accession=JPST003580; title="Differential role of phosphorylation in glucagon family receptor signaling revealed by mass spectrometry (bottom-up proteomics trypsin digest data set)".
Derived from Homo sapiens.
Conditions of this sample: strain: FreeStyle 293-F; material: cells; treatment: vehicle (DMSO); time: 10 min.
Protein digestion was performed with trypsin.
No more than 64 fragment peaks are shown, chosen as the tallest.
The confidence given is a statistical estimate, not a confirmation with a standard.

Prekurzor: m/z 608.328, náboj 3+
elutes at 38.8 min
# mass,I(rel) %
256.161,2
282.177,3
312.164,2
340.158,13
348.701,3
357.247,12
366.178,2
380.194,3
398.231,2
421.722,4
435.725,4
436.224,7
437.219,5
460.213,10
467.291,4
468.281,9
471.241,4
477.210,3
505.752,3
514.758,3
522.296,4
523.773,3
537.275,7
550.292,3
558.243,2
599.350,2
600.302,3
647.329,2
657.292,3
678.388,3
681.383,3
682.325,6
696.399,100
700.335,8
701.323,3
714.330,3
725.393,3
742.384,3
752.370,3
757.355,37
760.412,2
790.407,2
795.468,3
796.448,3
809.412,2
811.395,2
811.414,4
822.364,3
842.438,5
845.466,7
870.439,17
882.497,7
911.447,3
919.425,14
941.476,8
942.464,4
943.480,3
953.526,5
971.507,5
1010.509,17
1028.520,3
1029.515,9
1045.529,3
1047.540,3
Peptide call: [+57.0215]-AAVHTYGIASVPNQPLK (toss-up, 55%); alternatively AAVH[+57.0215]TYGIASVPNQPLK (long shot, 15%)
Ion assignments (first sequence): y3 at 357.247 | y5 at 599.350 | y6 at 696.399 | y6^2+ at 348.701 | y7 at 795.468 | y7^2+ at 398.231 | y8 at 882.497 | y9 at 953.526 | b4 at 436.224 | b5 at 537.275 | b6 at 700.335 | b7 at 757.355 | b8 at 870.439 | b8^2+ at 435.725 | b9 at 941.476 | b9^2+ at 471.241 | b10 at 1028.520 | b10^2+ at 514.758 | y4-H2O at 467.291 | y4-NH3 at 468.281 | b6-H2O at 682.325 | b10-H2O at 1010.509 | b10-H2O^2+ at 505.752 | int(PNQ) at 340.158 | int(PNQPL) at 550.292